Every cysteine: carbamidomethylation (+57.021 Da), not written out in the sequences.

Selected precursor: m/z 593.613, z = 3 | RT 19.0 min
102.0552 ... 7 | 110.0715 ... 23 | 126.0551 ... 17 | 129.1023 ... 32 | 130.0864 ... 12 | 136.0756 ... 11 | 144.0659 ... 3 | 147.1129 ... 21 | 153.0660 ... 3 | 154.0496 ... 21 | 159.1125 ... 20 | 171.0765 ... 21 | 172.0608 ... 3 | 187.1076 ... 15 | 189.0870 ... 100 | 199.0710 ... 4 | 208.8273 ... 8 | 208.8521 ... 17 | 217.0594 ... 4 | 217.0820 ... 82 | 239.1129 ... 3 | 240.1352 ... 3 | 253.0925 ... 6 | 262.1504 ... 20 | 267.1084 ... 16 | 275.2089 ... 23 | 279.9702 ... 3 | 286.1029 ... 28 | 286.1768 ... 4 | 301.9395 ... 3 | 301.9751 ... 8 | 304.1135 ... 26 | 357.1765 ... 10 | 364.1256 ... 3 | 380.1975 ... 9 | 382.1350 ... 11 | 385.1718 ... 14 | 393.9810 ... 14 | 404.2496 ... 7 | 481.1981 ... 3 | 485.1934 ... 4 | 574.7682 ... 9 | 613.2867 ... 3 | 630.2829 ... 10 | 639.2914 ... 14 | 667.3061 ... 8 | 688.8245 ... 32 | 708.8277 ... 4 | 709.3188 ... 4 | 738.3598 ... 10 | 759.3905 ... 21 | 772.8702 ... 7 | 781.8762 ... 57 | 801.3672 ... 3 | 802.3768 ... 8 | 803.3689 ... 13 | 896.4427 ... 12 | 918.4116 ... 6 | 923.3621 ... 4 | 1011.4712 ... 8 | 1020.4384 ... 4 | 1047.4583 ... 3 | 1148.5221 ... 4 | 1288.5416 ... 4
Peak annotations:
m/z 147.11: y1 +K
m/z 275.21: y2 +K
m/z 404.25: y3 +E
m/z 759.39: y6 +PEE
m/z 380.20: y6^2
m/z 896.44: y7 +H
m/z 1011.47: y8 +D
m/z 1148.52: y9 +H
m/z 574.77: y9^2
m/z 639.29: y10^2 +E
m/z 688.82: y11^2 +V
m/z 738.36: y12^2 +V
m/z 781.88: y13^2 +S
m/z 217.08: b2 +SE
m/z 304.11: b3 +S
m/z 1020.44: b9
m/z 129.10: y1-H2O
m/z 130.09: y1-NH3
m/z 630.28: y10-H2O^2
m/z 772.87: y13-H2O^2
m/z 199.07: b2-H2O
m/z 286.10: b3-H2O
m/z 385.17: b4-H2O
m/z 613.29: b6-H2O
m/z 189.09: a2
m/z 159.11: int(SV-CO)
m/z 187.11: int(SV)
m/z 239.11: int(EH-CO)
m/z 253.09: int(HD)
m/z 267.11: int(EH)
m/z 286.18: int(SVV)
m/z 364.13: int(EHD-H2O)
m/z 382.14: int(EHD)
m/z 102.06: imm. E
m/z 110.07: imm. H
Possible sequences:
  SESVVEHDHPEEEKK, probability 99%
Formula: C74H115N21O30 | Matched intensity: 74% | Neutral mass: 1777.817 Da | Specificity: one end was not made by the enzyme | Order taken from the database: S1-E2, P10-E12

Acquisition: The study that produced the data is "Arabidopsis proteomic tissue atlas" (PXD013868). Species of origin: Arabidopsis thaliana. The sample: strain: Columbia-0; genotype: wild type. enzyme=trypsin. Recorded with HCD fragmentation (instrument: Q Exactive HF).